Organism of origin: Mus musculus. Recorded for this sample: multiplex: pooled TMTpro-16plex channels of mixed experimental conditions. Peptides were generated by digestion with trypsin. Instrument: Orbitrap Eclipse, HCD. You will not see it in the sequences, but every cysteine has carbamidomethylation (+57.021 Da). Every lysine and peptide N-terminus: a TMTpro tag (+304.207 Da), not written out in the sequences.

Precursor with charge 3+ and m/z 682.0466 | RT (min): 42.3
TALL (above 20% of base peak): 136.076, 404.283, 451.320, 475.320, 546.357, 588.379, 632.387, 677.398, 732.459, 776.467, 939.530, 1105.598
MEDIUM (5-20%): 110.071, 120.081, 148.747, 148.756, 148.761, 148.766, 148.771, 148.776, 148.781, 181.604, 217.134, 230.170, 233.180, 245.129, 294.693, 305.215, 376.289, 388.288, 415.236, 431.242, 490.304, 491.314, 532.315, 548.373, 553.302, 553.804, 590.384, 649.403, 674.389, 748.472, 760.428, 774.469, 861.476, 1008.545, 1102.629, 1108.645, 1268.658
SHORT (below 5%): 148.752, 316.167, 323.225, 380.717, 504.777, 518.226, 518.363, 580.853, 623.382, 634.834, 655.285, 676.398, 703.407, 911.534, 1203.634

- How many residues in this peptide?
  It has 13 residues.

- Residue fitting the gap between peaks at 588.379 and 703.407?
  Gap 115.028: aspartate (D), residue mass 115.027.

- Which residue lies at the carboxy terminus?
  K (lysine).

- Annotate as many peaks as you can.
  451.320 y1 +K, 588.379 y2 +H, 294.693 y2++, 703.407 y3 +D, 760.428 y4 +G, 380.717 y4++, 861.476 y5 +T, 431.242 y5++, 1008.545 y6 +F, 504.777 y6++, 1105.598 y7 +P, 553.302 y7++, 1268.658 y8 +Y, 634.834 y8++, 404.283 b1 +V, 475.320 b2 +A, 546.357 b3 +A, 677.398 b4 +M, 776.467 b5 +V, 939.530 b6 +Y, 376.289 a1, 518.363 a3, 649.403 a4, 748.472 a5, 911.534 a6, 217.134 int PF-CO, 245.129 int PF, 518.226 int PFTGD, 655.285 int PFTGDH, 110.071 immonium H, 120.081 immonium F, 136.076 immonium Y, 305.215 tag ion, 553.804 y7++ isotope

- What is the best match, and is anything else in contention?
    VAAMVYPFTGDHK	confident